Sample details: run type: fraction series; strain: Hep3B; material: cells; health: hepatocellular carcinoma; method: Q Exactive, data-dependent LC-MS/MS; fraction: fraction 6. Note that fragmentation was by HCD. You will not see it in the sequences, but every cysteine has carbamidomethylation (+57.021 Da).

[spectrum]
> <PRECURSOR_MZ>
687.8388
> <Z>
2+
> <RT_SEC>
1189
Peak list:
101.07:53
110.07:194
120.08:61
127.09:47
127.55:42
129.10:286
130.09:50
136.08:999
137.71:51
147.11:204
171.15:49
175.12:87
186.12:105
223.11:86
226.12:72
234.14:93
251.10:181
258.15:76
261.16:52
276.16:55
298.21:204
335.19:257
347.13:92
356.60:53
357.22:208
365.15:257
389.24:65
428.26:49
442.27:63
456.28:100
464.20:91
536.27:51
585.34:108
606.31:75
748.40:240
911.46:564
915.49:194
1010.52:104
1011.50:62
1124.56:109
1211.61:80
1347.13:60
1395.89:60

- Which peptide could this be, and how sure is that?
  YSNVYYHITSK
Estimated confidence: 99%

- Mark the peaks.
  {"110.07": "imm(H)", "129.10": "y1-H2O", "130.09": "y1-NH3", "136.08": "imm(Y)", "147.11": "y1", "223.11": "a2", "234.14": "y2", "251.10": "b2", "335.19": "y3", "347.13": "b3-H2O", "365.15": "b3", "585.34": "y5", "606.31": "y10++", "748.40": "y6", "911.46": "y7", "1010.52": "y8", "1124.56": "y9", "1211.61": "y10"}

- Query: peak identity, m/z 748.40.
  The identity of the m/z 748.40 peak is y6: the last 6 residues (YHITSK), charge 1+.

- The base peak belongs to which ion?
  That peak, m/z 136.08, is imm(Y): the immonium ion of tyrosine.

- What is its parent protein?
  Chromosome alignment-maintaining phosphoprotein 1 (CHAMP1, Q96JM3), residues 74 to 84.

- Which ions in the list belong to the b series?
  b2 and b3.